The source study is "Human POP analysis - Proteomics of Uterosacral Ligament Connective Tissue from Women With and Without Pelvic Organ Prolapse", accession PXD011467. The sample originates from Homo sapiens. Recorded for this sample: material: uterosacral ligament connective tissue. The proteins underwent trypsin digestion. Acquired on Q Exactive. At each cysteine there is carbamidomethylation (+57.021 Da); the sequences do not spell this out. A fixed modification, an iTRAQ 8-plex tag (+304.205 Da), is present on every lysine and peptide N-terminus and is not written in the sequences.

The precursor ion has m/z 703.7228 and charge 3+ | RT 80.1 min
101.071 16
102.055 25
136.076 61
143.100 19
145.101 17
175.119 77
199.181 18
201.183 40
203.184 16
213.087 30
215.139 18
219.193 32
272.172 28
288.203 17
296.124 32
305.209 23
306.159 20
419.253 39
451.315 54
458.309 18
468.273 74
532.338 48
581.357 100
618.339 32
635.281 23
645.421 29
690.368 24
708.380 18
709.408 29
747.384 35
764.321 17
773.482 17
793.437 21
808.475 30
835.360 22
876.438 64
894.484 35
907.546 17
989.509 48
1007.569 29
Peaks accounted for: 581.36 -> b2; 175.12 -> y1; 468.27 -> b1; 876.44 -> y7; 136.08 -> imm Y; 989.51 -> y8; 747.38 -> y6; 894.48 -> b5; 618.34 -> y5; 213.09 -> internal-PD; 1007.57 -> b6; 102.06 -> imm E; 793.44 -> b4; 458.31 -> y4; 215.14 -> internal-TL; 288.20 -> y2
Possible peptides:
1) YLPDTLLLEECGLLR (prob. 99%)
Elemental formula: C88[13C]7H157N22[15N]O28S | Monoisotopic mass: 2108.1494 Da | Precursor mass error: -1.4 ppm | Matched intensity: 52% | Backbone bonds with an ion: 12 of 14 | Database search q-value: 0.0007 | Species: Homo sapiens | Order not fixed by the main ion series: P3-D4, G12-L13